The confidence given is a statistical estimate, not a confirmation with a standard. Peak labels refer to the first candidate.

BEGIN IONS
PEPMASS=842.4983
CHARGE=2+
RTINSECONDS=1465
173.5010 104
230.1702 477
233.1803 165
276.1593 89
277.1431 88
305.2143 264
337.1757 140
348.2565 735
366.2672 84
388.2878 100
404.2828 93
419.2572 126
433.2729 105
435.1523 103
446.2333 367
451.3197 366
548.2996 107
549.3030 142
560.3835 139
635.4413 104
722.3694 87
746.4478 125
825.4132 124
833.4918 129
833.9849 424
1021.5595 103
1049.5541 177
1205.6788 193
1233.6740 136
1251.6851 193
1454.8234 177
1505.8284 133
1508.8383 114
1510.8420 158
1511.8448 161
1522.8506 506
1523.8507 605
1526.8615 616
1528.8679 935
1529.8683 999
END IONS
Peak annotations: y1 at 451.32 | y3 at 635.44 | b1 at 404.28 | b2 at 560.38 | b4 at 746.45 | b7 at 1049.55 | b9 at 1233.67 | a7 at 1021.56 | a9 at 1205.68 | p-NH3++ at 833.98 | cleaved tag at 305.21
Sequence: (+304.21)-VRGESSEALK(+304.21) (prob. 99%)
Calculated monoisotopic mass: 1682.9812 Da
Backbone bonds with an ion: 5 of 9
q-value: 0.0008
Observed mass: 1682.982 Da

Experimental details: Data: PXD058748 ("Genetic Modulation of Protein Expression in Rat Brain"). Origin (species): Rattus norvegicus. Conditions of this sample: material: whole brain. Peptides were generated by digestion with trypsin. Which instrument and fragmentation? Orbitrap Fusion and HCD.